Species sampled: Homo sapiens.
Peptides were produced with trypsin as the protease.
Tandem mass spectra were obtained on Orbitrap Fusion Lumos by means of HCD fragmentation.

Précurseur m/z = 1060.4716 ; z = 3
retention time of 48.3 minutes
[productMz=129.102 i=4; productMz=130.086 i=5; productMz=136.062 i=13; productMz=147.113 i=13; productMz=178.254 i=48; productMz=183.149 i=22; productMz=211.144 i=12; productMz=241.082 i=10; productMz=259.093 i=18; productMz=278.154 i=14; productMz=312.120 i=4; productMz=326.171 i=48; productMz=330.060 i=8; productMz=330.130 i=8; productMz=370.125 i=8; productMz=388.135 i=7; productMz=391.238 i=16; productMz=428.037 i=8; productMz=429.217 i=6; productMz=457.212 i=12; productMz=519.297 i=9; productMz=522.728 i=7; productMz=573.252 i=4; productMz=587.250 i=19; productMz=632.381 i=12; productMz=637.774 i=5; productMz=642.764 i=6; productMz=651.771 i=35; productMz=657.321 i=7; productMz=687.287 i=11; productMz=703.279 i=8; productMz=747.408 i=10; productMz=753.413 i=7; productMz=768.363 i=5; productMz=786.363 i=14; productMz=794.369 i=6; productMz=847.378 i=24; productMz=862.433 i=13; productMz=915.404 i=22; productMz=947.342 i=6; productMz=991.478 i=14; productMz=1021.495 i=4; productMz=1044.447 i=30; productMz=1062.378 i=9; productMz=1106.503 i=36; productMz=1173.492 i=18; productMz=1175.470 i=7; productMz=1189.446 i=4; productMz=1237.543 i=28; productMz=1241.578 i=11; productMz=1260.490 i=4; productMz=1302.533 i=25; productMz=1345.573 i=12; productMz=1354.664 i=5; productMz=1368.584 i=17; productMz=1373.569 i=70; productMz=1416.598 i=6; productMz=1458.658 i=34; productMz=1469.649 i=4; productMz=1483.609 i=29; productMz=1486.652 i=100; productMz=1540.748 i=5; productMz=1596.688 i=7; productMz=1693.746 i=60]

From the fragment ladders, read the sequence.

Since the precursor at m/z 1060.4716 has charge 3+, its neutral mass is 3178.393 Da.

y series (read from the C-terminus; start 19.018, water plus a proton):
y1 147.113: +128.095 = K
y2 278.154: +131.041 = M
y3 391.238: +113.084 = L/I
y4 519.297: +128.059 = Q
y5 632.381: +113.084 = L/I
y6 747.408: +115.027 = D
y7 862.433: +115.025 = D
y8 991.478: +129.045 = E
y9 1106.503: +115.025 = D
y10 1237.543: +131.040 = M
y11 1368.584: +131.041 = M
y12 1483.609: +115.025 = D
y13 1596.688: +113.079 = L/I
y14 1693.746: +97.058 = P
Beyond the last y ion, up to the whole peptide (MH+): 1485.65 = residues left unassigned

From the N-terminus, the b series, with one proton (1.007) as its origin:
b? 657.321: +656.314 = residues left unassigned
b? 786.363: +129.042 = E
b? 915.404: +129.041 = E
b? 1044.447: +129.043 = E
b? 1173.492: +129.045 = E
b? 1302.533: +129.041 = E
b? 1373.569: +71.036 = A
b? 1486.652: +113.083 = L/I

Reading, N- to C-terminus: [656.314]EEEEEALPLDMMDEDDLQLMK (unresolved stretches are given as masses). Mass does not tell L from I, so L stands for either.

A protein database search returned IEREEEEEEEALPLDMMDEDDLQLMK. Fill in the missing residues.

656.314 Da is IEREE, whose residues add up to 656.313.
Its calculated mass is 3178.388 Da, and the precursor gives 3178.393.

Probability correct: 0.99
Labelled peaks:
m/z 129.102: y1-H2O
m/z 130.086: y1-NH3
m/z 147.113: y1
m/z 183.149: internal LP-CO
m/z 211.144: internal LP
m/z 241.082: internal EE-H2O
m/z 259.093: internal EE
m/z 278.154: y2
m/z 312.120: internal EEA-H2O
m/z 326.171: internal PLD
m/z 330.130: internal EEA
m/z 370.125: internal EEE-H2O
m/z 388.135: internal EEE
m/z 391.238: y3
m/z 457.212: internal PLDM
m/z 519.297: y4
m/z 522.728: b8++
m/z 587.250: b9++
m/z 632.381: y5
m/z 642.764: b10-H2O++
m/z 651.771: b10++
m/z 657.321: b5
m/z 687.287: b11++
m/z 703.279: internal PLDMMD
m/z 747.408: y6
m/z 786.363: b6
m/z 847.378: y14++
m/z 862.433: y7
m/z 915.404: b7
m/z 991.478: y8
m/z 1044.447: b8
m/z 1106.503: y9
m/z 1173.492: b9
m/z 1237.543: y10
m/z 1302.533: b10
m/z 1345.573: a11
m/z 1368.584: y11
m/z 1373.569: b11
m/z 1458.658: a12
m/z 1483.609: y12
m/z 1486.652: b12
m/z 1596.688: y13
m/z 1693.746: y14